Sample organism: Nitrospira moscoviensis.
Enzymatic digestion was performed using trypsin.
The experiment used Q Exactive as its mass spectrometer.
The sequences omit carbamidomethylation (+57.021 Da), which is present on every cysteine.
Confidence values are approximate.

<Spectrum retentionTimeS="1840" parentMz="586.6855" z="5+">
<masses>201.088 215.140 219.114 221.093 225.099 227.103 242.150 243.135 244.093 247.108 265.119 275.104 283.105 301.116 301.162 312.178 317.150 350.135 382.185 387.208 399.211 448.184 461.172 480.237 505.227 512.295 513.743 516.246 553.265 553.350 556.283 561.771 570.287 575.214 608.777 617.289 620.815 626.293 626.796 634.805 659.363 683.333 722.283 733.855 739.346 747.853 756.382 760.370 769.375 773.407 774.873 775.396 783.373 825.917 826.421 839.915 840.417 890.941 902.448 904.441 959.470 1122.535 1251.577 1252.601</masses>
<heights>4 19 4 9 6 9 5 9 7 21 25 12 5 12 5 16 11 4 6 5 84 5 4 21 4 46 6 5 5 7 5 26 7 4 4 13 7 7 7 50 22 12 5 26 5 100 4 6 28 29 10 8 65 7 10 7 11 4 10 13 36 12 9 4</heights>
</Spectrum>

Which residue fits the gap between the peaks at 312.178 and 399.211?
The gap is 87.033, which matches serine (S), residue mass 87.032.

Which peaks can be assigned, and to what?
201.088 (internal EA); 215.140 (internal IE-CO); 221.093 (internal YG); 225.099 (internal SH); 227.103 (internal EP); 243.135 (internal IE); 244.093 (internal EN); 283.105 (internal GEN-H2O); 301.116 (internal GEN); 301.162 (b3); 312.178 (y2); 350.135 (internal EYG); 382.185 (y3-NH3); 387.208 (y6^2+); 399.211 (y3); 448.184 (internal GENF); 480.237 (y8^2+); 505.227 (b8-NH3^2+); 512.295 (y4); 513.743 (b8^2+); 561.771 (y9^2+); 570.287 (b9^2+); 617.289 (y10-H2O^2+); 626.293 (y10^2+); 626.796 (y10^2+ iso1); 634.805 (b10^2+); 659.363 (y5); 683.333 (b11^2+); 739.346 (b12-NH3^2+); 747.853 (b12^2+); 756.382 (y6-NH3); 773.407 (y6); 783.373 (b13^2+); 839.915 (b14^2+); 840.417 (b14^2+ iso1); 902.448 (y7); 904.441 (b15^2+); 959.470 (y8); 1122.535 (y9); 1251.577 (y10)

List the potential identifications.
SGRYENYRIEPEAIEYGENFISHR
Probability: 99%

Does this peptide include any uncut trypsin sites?
2, C-terminal to R3 and R8.